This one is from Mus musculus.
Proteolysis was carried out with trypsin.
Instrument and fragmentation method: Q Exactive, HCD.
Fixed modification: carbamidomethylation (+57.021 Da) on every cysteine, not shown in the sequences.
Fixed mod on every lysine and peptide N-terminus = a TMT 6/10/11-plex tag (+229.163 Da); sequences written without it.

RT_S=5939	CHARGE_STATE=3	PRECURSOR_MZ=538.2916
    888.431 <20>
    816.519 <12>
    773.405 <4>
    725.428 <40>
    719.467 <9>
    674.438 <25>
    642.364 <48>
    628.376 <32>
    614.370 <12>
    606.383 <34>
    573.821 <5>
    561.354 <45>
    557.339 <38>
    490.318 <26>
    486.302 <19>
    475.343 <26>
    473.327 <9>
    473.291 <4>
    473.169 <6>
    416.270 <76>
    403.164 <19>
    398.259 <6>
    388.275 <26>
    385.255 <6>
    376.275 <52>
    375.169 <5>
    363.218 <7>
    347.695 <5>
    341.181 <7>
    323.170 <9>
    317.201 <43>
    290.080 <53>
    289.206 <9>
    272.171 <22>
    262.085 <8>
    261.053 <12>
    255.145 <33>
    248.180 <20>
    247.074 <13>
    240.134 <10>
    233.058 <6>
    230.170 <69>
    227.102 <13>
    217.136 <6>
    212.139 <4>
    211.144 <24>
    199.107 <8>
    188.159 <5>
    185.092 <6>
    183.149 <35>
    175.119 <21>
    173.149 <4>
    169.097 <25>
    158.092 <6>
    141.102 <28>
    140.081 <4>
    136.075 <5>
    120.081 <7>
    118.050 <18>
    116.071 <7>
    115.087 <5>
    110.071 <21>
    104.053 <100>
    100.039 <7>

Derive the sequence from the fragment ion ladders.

The precursor appears at m/z 538.2916 with charge 3+; its neutral mass is 1611.853 Da.

y-ion ladder, read starting at the C-terminus, from H2O plus a proton (19.018):
y1 175.119: +156.101 = R
y2 272.171: +97.052 = P
y3 385.255: +113.084 = L/I
y4 486.302: +101.047 = T
y5 557.339: +71.037 = A
y6 628.376: +71.037 = A
y7 725.428: +97.052 = P
How far from the last y ion to MH+? 887.43 = residues not identified by this step

From a start of one proton (1.007), the b ions read from the N-terminal end:
b1 317.201: +316.194 = S with the terminal +229.16
b2 416.270: +99.069 = V
b4 642.364: +226.094 = tentatively E + P, order unknown
b5 773.405: +131.041 = M
b6 888.431: +115.026 = D

These singly charged ions give only part of the sequence: SV(226.094 Da)MDPAATLPR. I and L are not distinguished.

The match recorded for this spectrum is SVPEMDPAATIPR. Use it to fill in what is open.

Gap 226.094 -> PE (226.095)
The whole peptide comes to 1611.849 Da, against 1611.853 measured.

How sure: almost certain, 99%
Peak annotations:
imm M: 104.053
internal-PA-CO: 141.102
y1-NH3: 158.092
internal-PA: 169.097
y1: 175.119
internal-IP-CO: 183.149
internal-PE-CO: 199.107
internal-IP: 211.144
internal-PE: 227.102
tag ion: 230.170
internal-PAA: 240.134
internal-MD: 247.074
y2-NH3: 255.145
y2: 272.171
a1: 289.206
b1: 317.201
internal-PAAT: 341.181
y7++: 363.218
y3: 385.255
a2: 388.275
b2-H2O: 398.259
b2: 416.270
internal-PEMD: 473.169
y4: 486.302
y5: 557.339
a4: 614.370
y6: 628.376
b4: 642.364
y7: 725.428
b5: 773.405
b6: 888.431